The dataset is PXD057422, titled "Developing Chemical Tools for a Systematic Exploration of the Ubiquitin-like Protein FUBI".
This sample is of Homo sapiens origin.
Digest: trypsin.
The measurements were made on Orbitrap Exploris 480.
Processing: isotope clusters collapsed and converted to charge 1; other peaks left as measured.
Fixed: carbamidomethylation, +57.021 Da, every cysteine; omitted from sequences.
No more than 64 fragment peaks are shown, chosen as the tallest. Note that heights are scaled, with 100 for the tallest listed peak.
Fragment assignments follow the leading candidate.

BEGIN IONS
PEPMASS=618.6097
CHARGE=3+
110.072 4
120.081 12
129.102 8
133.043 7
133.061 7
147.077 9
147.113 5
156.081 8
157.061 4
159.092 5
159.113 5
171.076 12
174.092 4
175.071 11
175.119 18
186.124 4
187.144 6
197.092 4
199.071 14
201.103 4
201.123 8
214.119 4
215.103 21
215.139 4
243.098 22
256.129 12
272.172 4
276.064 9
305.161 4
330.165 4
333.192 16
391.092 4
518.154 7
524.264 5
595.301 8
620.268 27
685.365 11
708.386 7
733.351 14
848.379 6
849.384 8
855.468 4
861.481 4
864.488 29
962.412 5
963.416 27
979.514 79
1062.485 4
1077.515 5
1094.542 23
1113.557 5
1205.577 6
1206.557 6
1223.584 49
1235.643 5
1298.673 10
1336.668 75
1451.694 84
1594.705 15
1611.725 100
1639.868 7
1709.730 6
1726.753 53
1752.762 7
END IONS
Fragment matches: 175.12 y1 +R, 524.26 y4 +AMF, 595.30 y5 +A, 708.39 y6 +L, 864.49 y7 +R, 979.51 y8 +D, 1094.54 y9 +D, 1223.58 y10 +E, 1336.67 y11 +I, 1451.69 y12 +D, 1611.73 y13 +C, 1726.75 y14 +D, 243.10 b2 +(+26.02)-TD, 518.15 b4 +CD, 305.16 y2-NH3, 1077.52 y9-NH3, 1205.58 y10-H2O, 1206.56 y10-NH3, 1594.71 y13-NH3, 1709.73 y14-NH3, 215.10 a2, 276.06 internal DC, 391.09 internal DCD, 120.08 F immonium, 133.04 C(cam) immonium
Rank 1: (+26.02)-TDCDIEDDRLAAMFR (85%)
Monoisotopic mass: 1852.8084 Da; Explained intensity: 68%; Cleavages seen: 12 of 14; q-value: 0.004; Protein: Acetyl-CoA carboxylase 1 (ACACA, Q13085); Protein's organism: Homo sapiens; Order not fixed by the main ion series: A12-F14